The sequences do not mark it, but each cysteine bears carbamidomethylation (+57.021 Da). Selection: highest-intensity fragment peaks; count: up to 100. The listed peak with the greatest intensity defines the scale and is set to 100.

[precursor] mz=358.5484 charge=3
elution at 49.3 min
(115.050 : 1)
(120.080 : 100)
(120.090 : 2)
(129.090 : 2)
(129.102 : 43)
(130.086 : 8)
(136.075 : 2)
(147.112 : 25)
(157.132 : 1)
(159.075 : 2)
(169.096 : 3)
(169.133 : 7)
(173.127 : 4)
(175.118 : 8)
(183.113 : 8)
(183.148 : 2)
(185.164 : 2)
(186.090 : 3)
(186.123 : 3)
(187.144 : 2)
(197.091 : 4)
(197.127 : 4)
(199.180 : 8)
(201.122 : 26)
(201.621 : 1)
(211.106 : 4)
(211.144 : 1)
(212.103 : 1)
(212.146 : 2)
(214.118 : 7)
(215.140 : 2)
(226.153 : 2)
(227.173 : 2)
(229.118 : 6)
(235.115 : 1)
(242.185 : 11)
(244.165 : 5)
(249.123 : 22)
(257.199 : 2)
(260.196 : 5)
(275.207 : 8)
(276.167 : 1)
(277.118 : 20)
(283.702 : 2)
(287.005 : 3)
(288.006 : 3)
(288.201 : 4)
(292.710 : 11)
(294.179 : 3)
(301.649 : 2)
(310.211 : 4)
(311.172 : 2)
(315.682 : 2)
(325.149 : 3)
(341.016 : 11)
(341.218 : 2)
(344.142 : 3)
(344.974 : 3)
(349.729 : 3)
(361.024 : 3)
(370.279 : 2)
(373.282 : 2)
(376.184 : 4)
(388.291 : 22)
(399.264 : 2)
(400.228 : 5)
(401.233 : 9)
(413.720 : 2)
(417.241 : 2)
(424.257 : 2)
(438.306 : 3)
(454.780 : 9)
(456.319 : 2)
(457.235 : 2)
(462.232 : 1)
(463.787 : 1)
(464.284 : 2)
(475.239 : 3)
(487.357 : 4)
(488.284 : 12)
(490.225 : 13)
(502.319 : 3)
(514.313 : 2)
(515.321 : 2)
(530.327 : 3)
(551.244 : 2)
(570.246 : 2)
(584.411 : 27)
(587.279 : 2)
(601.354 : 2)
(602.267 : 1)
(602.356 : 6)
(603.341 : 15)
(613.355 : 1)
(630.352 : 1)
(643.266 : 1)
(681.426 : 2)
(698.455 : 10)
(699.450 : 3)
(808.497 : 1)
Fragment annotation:
120.080 immonium F
129.102 y1-H2O
584.411 y5
201.122 internal EV-CO
147.112 y1
388.291 y3
249.123 a2
277.118 b2
490.225 b4
242.185 internal LK
292.710 y5++
698.455 y6
454.780 y8-H2O++
275.207 y2
130.086 y1-NH3
214.118 internal VN
169.133 internal PV-CO
229.118 internal EV
197.127 internal PV
211.106 internal EV-H2O
487.357 y4
310.211 internal PVL
376.184 b3
186.123 internal VN-CO
349.729 y6++
438.306 internal PVLK
399.264 y7++
587.279 b5
341.218 y6-NH3++
311.172 internal VNP
570.246 b5-NH3
424.257 internal NPVL
681.426 y6-NH3
370.279 y3-H2O
464.284 y8++ 13C
463.787 y8++
462.232 a4
212.103 internal NP
Sequence: FEVNPVLKK
Assignment confidence: 99%
Could also be: nothing close
PTMs: none; Monoisotopic mass: 1072.6281 Da; Precursor mass error: -4.4 ppm; Matched intensity: 67%; Bond coverage: 8 of 8; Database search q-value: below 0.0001; Protein's organism: Cricetulus griseus; Precursor neutral mass: 1072.623 Da; Order not fixed by the main ion series: none

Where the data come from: The sample was obtained from Cricetulus griseus. Experimental condition: strain: CHO-K1 (monoclonal antibody producing); material: cells; medium: SFM-II; treatment: temperature shift to 31 °C. The sample was digested using trypsin. Fragmentation by HCD; spectra measured on Orbitrap Eclipse.